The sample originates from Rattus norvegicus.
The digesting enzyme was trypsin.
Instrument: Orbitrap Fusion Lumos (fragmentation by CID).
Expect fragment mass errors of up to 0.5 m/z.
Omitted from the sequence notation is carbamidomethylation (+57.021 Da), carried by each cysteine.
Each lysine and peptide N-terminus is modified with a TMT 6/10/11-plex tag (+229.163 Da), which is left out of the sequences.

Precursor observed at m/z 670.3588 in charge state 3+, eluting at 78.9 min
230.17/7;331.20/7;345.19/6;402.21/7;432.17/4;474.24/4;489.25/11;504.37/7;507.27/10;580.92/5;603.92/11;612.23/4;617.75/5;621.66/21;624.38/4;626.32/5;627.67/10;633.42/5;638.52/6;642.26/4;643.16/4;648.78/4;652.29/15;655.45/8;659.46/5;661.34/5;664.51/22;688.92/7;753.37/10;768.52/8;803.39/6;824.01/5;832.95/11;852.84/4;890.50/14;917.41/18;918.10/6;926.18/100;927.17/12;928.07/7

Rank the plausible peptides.
DEAEEKSEEKQ (99%)

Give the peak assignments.
504.37 y2
633.42 y3
603.92 y6++
489.25 y8+++
768.52 y9++
832.95 y10++
345.19 b1
474.24 b2
803.39 b5
402.21 b5++
580.92 b6++
624.38 b7++
688.92 b8++
753.37 b9++
621.66 b10+++
664.51 precursor-H2O+++

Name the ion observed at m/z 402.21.
m/z 402.21 is b5++: the first 5 residues (DEAEE), charge 2+.

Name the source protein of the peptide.
RAN binding protein 1 (Ranbp1, D4A2G9), residues 209 to 219 (not unique: other genes encoding it, 1).

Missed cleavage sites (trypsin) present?
n = 2; after K6 and K10.

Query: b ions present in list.
b1, b2, b5, b6, b7, b8, b9 and b10.